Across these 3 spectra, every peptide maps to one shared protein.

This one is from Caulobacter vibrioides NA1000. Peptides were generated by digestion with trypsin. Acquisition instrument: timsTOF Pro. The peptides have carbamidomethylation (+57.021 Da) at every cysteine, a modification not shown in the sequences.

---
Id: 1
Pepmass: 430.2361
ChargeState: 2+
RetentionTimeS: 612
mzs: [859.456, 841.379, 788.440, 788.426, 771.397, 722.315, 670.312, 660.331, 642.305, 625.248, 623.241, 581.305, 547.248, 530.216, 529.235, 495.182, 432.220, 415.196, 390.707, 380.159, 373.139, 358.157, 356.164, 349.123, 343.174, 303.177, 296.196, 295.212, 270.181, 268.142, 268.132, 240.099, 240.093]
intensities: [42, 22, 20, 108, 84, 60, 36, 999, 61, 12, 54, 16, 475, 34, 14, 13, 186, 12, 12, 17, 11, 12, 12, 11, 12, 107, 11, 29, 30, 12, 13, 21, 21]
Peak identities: 295.212 = b3-H2O, 296.196 = b3-NH3, 303.177 = y2, 415.196 = y3-NH3, 432.220 = y3, 529.235 = y4-H2O, 530.216 = y4-NH3, 547.248 = y4, 660.331 = y5, 771.397 = y6-NH3, 788.426 = y6
Candidate sequences:
#1 AKLDEQR, 99%

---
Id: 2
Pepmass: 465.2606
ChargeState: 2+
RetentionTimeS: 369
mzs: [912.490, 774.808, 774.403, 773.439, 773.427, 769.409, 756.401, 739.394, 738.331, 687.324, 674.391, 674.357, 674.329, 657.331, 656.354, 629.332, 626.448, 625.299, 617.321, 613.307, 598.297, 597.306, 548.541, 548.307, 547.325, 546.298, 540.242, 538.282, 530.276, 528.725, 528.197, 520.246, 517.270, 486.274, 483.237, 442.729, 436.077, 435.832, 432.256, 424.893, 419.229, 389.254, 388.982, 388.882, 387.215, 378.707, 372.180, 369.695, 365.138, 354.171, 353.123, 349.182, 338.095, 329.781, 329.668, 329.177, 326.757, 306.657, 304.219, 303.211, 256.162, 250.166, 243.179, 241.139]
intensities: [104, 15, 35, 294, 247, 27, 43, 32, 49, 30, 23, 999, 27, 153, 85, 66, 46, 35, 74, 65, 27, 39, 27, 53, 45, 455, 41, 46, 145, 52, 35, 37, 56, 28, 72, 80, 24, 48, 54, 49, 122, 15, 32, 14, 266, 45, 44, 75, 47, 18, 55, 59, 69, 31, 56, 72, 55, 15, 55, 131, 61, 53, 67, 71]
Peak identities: 256.162 = b3, 303.211 = y2, 369.695 = b7-NH3^2, 378.707 = y6-NH3^2, 387.215 = y6^2, 432.256 = y3, 546.298 = y4, 657.331 = y5-NH3, 674.357 = y5, 756.401 = y6-NH3, 773.427 = y6
Candidate sequences:
#1 GVVQNEKR, 99%

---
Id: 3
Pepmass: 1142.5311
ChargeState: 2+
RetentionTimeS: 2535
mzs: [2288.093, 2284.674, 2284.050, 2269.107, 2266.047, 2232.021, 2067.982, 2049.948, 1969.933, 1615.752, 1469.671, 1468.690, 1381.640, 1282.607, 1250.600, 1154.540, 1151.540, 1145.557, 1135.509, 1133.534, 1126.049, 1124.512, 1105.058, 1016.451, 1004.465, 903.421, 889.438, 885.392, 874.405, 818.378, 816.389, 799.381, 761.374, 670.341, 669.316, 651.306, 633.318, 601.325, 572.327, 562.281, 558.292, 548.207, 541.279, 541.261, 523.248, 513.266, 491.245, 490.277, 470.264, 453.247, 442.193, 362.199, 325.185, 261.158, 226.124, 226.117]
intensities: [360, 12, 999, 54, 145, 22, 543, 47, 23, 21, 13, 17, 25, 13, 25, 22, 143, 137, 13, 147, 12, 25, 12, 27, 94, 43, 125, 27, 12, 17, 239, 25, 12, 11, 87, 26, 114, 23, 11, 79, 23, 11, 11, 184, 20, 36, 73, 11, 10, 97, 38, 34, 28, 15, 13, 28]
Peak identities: 226.117 = PQ internal, 261.158 = y3, 325.185 = PQV internal, 362.199 = y4, 442.193 = b4, 453.247 = PQVQ internal, 491.245 = y5, 513.266 = a5, 523.248 = b5-H2O, 541.261 = b5, 562.281 = y6, 633.318 = y7, 651.306 = b6-H2O, 669.316 = b6, 761.374 = y8, 799.381 = y16-H2O^2, 816.389 = b7, 889.438 = y10, 903.421 = b8, 1004.465 = y11, 1016.451 = b9-H2O, 1133.534 = b10, 1151.540 = y12, 1250.600 = y13, 1381.640 = y14, 1468.690 = y15, 1615.752 = y16, 2049.948 = y20-H2O, 2067.982 = y20, 2284.050 = precursor
Candidate sequences:
#1 DTPQVQFSMVFDAGQAAETGGK, 99%

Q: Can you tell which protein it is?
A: M16 family peptidase (CCNA_02661, A0A0H3CB39).

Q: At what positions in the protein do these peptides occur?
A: AKLDEQR (175-181), GVVQNEKR (182-189), DTPQVQFSMVFDAGQAAETGGK (521-542).

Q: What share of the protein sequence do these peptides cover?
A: Of the 935 residues in the protein, the peptides cover 37, or 4%.